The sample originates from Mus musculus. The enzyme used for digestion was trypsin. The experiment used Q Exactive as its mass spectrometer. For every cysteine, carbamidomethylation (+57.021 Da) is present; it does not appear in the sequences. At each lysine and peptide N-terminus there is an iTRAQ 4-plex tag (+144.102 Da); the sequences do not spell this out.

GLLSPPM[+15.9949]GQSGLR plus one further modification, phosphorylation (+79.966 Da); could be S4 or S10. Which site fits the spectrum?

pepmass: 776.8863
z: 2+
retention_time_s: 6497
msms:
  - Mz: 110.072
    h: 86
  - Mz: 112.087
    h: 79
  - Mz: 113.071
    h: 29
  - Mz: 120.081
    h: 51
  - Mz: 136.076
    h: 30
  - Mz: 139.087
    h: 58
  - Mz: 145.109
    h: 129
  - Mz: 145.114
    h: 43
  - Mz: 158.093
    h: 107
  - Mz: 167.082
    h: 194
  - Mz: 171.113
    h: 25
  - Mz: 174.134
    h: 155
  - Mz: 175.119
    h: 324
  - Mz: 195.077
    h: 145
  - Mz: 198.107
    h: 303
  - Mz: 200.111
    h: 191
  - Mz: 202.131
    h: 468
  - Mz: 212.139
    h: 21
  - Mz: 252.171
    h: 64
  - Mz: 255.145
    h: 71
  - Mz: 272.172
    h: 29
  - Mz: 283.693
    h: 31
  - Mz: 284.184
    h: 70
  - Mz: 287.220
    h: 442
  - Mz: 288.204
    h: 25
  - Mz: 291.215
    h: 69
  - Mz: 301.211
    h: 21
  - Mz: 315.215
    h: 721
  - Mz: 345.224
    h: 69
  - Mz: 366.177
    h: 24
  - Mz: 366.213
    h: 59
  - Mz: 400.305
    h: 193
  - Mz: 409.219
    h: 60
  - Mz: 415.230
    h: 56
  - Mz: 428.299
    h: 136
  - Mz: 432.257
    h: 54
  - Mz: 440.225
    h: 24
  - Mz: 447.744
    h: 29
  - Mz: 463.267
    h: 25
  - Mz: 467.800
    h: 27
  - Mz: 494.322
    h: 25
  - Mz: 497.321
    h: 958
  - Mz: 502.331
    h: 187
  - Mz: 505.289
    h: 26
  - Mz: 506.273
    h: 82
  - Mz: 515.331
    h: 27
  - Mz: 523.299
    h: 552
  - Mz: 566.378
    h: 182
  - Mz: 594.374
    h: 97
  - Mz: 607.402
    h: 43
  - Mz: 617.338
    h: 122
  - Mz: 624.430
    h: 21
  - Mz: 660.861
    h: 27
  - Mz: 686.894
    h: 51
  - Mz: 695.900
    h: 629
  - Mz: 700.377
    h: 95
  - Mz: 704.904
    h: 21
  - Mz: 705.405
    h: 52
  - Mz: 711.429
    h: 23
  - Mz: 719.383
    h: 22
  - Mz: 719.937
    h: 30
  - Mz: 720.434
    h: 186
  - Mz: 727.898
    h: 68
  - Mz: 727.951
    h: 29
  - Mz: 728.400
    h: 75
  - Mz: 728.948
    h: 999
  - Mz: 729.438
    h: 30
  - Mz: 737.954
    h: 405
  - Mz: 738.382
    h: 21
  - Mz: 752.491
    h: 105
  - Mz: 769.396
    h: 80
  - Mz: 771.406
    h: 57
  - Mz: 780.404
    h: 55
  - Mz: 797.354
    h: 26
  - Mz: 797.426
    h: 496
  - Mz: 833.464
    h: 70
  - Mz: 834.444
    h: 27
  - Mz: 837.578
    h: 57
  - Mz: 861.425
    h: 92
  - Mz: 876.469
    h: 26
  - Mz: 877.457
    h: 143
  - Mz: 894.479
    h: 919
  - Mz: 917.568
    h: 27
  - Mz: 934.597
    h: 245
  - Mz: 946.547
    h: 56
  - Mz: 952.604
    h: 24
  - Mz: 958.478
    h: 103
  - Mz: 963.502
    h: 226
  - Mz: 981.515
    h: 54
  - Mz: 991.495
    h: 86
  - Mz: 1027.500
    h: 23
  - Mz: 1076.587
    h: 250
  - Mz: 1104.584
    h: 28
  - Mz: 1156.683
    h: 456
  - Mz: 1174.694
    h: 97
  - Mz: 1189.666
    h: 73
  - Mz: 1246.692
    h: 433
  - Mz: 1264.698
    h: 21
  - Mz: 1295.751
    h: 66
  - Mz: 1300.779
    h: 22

Result: site S4, GLLS[+79.9663]PPM[+15.9949]GQSGLR. The observation of y6 at 617.338, y8 at 861.425 and y9 at 958.478 is consistent with S4 and inconsistent with S10.

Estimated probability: 99%
Labelled peaks: immonium R-NH3 = 112.087, intact tag = 145.109, y1-NH3 = 158.093, a1 = 174.134, y1 = 175.119, b1 = 202.131, a2 = 287.220, y2 = 288.204, b2 = 315.215, y3 = 345.224, a3 = 400.305, y4-NH3 = 415.230, b3 = 428.299, y4 = 432.257, b4-H3PO4 = 497.321, b5-H3PO4 = 594.374, y6 = 617.338, y7-CH4SO = 700.377, parent-H3PO4^2+ = 727.898, parent-H3PO4^2+ isotope = 728.400, y8-CH4SO = 797.426, y8 = 861.425, y9-CH4SO = 894.479, y9 = 958.478, y10-H3PO4 = 1027.500